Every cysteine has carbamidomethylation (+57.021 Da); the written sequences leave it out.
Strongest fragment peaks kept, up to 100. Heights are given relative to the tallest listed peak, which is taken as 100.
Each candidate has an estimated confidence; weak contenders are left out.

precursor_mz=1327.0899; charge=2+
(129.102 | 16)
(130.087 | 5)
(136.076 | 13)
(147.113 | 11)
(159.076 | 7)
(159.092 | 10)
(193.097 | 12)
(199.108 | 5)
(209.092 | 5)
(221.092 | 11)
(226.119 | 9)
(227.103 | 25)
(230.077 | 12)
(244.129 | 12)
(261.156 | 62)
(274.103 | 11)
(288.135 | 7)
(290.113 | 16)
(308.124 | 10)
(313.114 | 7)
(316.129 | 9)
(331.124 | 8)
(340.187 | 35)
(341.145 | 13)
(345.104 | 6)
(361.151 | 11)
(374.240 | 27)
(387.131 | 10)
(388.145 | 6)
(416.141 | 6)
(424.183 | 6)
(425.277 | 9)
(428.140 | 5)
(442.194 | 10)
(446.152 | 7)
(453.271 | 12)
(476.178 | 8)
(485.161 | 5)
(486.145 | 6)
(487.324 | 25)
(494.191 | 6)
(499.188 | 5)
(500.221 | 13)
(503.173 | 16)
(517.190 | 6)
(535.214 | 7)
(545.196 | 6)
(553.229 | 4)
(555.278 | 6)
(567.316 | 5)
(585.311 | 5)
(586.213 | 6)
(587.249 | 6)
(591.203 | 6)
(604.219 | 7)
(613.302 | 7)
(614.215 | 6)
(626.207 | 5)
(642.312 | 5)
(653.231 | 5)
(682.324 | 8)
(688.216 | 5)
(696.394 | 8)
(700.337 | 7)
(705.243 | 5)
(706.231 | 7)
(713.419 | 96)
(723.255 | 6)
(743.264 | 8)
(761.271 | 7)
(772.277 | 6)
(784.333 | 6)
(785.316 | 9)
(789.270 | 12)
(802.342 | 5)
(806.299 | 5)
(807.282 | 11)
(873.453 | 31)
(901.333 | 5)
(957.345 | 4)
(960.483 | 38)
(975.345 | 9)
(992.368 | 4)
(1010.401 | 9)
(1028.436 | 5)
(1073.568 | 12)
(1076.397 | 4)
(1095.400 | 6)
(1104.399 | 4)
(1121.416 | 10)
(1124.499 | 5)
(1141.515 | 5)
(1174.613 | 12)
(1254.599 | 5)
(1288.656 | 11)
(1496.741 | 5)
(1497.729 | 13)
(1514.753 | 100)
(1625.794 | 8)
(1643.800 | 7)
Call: GYSADNDTWEPENTLSCPELINK 99%
Modifications: only the fixed ones
Monoisotopic mass: 2652.1650 Da
Matched intensity: 77%
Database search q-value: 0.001
Ion assignments: 129.102 = y(1)-H2O, 130.087 = y(1)-NH3, 136.076 = imm(Y), 147.113 = y(1), 159.076 = internal SA, 159.092 = imm(W), 193.097 = a(2), 199.108 = internal EP-CO, 209.092 = internal EP-H2O, 221.092 = b(2), 227.103 = internal EP, 230.077 = internal DN, 244.129 = y(2)-NH3, 261.156 = y(2), 274.103 = internal SAD, 288.135 = internal TW, 290.113 = b(3)-H2O, 308.124 = b(3), 313.114 = internal NDT-H2O, 316.129 = internal WE, 331.124 = internal NDT, 340.187 = internal PEL, 341.145 = internal PEN, 345.104 = internal DND, 361.151 = b(4)-H2O, 374.240 = y(3), 387.131 = internal CPE, 388.145 = internal SADN, 416.141 = internal ADND, 442.194 = internal PENT, 446.152 = internal DNDT, 453.271 = internal PELI, 476.178 = b(5)-H2O, 487.324 = y(4), 494.191 = b(5), 500.221 = internal CPEL, 555.278 = internal PENTL, 567.316 = internal PELIN, 591.203 = b(6)-NH3, 642.312 = internal PENTLS, 696.394 = y(6)-NH3, 705.243 = b(7)-H2O, 706.231 = b(7)-NH3, 713.419 = y(6), 723.255 = b(7), 806.299 = b(8)-H2O, 807.282 = b(8)-NH3, 873.453 = y(7), 960.483 = y(8), 992.368 = b(9)-H2O, 1073.568 = y(9), 1121.416 = b(10)-H2O, 1174.613 = y(10), 1288.656 = y(11), 1496.741 = y(13)-H2O, 1497.729 = y(13)-NH3, 1514.753 = y(13), 1625.794 = y(14)-H2O, 1643.800 = y(14)

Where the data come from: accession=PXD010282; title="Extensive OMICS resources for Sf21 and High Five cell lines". The study covers Spodoptera frugiperda and Trichoplusia ni. Sample conditions: strain: Sf21; material: cells; extract: tryptic peptides, high pH reversed-phase prefractionated; method: MaxQuant Andromeda peak list, HCD FTMS. The protease here was trypsin. Fragment peaks have been charge-reduced to 1+ wherever their charge could be determined.